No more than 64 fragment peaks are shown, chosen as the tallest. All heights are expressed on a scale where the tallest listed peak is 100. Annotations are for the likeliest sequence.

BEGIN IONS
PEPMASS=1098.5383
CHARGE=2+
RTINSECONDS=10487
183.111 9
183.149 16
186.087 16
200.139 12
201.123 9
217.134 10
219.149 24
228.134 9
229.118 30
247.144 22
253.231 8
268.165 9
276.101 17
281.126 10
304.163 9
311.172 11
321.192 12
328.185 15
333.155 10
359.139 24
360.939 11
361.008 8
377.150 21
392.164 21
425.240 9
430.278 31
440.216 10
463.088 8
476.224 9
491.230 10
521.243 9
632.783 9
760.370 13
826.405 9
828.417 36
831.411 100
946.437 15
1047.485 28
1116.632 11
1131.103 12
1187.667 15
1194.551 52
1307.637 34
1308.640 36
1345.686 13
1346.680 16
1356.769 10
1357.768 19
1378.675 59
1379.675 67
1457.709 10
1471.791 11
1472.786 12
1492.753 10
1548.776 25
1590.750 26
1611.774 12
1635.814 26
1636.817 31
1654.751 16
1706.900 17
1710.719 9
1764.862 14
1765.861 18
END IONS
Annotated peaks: 476.224 is y3, 760.370 is y6, 831.411 is y7, 946.437 is y8, 1047.485 is y9, 1194.551 is y10, 1307.637 is y11, 1378.675 is y12, 1548.776 is y14, 1635.814 is y15, 1764.862 is y16, 247.144 is b2, 304.163 is b3, 1590.750 is b16-NH3, 219.149 is a2, 333.155 is int FGQ, 1308.640 is y11 iso1, 1379.675 is y12 iso1, 1636.817 is y15 iso1, 1765.861 is y16 iso1
Possible identities:
  VFGQESGIALFTDAGNIWDR, 0.99
Molecular formula: C99H146N26O31
Explained intensity: 51%
Backbone bonds with an ion: 13 of 19
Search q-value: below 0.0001
Precursor neutral mass: 2195.062 Da
Order taken from the database: V1-F2, G7-I8, G15-I17, W18-R20

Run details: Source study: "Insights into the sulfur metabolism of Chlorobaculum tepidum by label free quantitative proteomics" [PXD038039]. Material from Chlorobaculum tepidum TLS was analysed. Recorded for this sample: material: whole cell lysate; time: 40 hours post incubation. Protease used: trypsin. Fragmented using HCD.